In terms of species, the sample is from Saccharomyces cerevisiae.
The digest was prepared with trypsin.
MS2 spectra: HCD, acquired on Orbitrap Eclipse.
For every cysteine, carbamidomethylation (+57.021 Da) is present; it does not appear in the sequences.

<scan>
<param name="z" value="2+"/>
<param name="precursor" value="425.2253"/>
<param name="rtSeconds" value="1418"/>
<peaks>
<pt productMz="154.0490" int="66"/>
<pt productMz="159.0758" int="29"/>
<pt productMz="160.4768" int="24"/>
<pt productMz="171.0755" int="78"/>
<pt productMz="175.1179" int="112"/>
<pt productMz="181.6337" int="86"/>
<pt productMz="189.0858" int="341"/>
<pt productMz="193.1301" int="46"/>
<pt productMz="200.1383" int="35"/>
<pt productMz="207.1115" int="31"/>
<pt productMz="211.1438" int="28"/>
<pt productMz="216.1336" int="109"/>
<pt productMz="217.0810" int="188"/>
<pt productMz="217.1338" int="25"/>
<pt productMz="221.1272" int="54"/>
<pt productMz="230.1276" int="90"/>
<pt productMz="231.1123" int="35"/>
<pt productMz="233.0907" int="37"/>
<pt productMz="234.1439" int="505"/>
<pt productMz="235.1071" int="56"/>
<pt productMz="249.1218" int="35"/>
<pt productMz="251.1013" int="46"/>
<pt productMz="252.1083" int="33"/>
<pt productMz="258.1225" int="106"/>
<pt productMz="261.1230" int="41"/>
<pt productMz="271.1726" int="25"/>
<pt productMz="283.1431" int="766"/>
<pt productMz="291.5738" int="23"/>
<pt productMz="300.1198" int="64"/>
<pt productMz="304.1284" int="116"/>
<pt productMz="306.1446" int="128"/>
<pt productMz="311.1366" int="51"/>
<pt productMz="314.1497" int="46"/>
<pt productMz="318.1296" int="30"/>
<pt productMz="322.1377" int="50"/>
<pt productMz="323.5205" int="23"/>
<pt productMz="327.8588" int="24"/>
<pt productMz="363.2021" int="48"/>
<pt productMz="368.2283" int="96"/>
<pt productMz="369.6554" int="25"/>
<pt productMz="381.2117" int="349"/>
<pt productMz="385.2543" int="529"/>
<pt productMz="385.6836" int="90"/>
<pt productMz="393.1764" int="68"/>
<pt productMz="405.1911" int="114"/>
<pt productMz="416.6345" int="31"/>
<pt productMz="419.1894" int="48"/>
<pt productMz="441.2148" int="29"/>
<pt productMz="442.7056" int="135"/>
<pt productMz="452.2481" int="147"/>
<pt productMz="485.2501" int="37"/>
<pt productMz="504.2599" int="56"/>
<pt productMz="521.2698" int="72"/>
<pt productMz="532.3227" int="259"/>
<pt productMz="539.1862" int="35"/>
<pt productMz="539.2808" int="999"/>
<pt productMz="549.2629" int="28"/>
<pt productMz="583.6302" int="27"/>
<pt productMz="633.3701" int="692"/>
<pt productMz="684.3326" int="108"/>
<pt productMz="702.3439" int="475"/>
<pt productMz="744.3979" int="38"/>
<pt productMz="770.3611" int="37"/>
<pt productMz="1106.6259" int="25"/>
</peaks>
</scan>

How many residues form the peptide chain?
7 residues long.

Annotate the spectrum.
y1 +R 175.1179
y3 +PL 385.2543
y4 +F 532.3227
y5 +T 633.3701
b2 +SE 217.0810
b3 +T 318.1296
y2-NH3 271.1726
y3-NH3 368.2283
y6-H2O 744.3979
b3-H2O 300.1198
a2 189.0858

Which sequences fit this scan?
- SETFPLR: 0.95

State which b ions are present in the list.
b2 and b3.

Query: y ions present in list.
y1, y3, y4 and y5.

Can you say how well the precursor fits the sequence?
m/z calculated: 425.2269. Resulting error: -3.7 ppm.